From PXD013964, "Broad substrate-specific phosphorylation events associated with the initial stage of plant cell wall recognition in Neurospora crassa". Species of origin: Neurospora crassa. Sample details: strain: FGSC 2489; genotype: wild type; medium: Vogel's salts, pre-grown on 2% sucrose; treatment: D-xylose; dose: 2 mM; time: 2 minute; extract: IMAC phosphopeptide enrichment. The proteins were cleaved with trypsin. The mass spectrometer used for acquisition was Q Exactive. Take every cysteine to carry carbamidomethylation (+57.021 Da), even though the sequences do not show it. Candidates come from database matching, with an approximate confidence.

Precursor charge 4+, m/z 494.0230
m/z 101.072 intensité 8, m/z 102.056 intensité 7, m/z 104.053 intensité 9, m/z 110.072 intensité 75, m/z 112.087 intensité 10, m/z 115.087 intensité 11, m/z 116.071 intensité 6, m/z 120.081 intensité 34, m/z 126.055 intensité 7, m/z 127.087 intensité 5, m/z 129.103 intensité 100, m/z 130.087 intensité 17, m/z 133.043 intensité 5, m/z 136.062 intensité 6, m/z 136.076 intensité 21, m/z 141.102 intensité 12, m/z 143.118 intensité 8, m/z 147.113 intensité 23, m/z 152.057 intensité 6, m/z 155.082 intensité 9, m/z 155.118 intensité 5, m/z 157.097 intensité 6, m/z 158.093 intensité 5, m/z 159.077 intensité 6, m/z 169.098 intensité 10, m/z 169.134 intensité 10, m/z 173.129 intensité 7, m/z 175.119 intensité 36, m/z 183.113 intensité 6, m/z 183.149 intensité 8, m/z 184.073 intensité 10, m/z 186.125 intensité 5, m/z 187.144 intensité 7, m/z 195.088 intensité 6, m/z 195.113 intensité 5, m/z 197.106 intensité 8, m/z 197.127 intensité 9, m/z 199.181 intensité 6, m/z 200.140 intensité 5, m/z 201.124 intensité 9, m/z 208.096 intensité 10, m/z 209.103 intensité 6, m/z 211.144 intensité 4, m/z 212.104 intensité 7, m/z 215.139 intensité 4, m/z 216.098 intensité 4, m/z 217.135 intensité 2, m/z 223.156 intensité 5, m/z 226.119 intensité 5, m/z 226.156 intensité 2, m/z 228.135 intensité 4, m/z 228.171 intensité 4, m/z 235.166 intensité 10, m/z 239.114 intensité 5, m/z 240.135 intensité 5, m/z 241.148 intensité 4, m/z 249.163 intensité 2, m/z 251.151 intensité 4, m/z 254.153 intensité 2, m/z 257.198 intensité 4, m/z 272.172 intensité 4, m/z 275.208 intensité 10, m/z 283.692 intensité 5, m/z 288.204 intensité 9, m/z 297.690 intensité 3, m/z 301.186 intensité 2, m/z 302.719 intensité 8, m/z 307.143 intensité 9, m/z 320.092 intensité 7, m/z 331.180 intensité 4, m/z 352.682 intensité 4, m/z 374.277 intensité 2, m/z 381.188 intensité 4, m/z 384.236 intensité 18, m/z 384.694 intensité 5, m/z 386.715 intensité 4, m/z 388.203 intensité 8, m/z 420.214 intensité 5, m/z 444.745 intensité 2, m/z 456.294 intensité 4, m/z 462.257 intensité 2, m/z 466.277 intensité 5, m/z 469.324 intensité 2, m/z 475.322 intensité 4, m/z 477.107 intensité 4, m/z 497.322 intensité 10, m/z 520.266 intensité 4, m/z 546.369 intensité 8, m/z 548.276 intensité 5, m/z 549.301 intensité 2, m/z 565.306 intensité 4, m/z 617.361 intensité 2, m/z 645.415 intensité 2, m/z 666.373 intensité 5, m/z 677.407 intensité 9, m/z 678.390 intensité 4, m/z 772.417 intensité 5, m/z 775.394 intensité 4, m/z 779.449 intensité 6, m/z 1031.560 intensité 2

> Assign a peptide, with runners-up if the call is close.
LNRLPAGGVGDM(ox)VMATVKK, 85%; alternatively LNRLPAGGVGDMVM(ox)ATVKK, 10%
These differ only in where the modification sits.

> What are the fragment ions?
Imm-M 104.053
Imm-R-NH3 112.087
y1-H2O 129.103
y1-NH3 130.087
y1 147.113
a2 200.140
b2 228.135
b4^2 249.163
y2-H2O 257.198
y2 275.208
b5^2 297.690
y3 374.277
b3 384.236
y8^2 462.257
a4 469.324
y4 475.322
b4 497.322
y5 546.369
y10^2 548.276
y6 677.407
b8 779.449
y10-CH4SO 1031.560

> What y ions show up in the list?
y1, y2, y3, y4, y5, y6, y8 and y10.

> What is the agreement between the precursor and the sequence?
Compared with the calculated m/z (494.0222), the error amounts to +1.6 ppm.

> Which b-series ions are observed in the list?
b2, b3, b4, b5 and b8.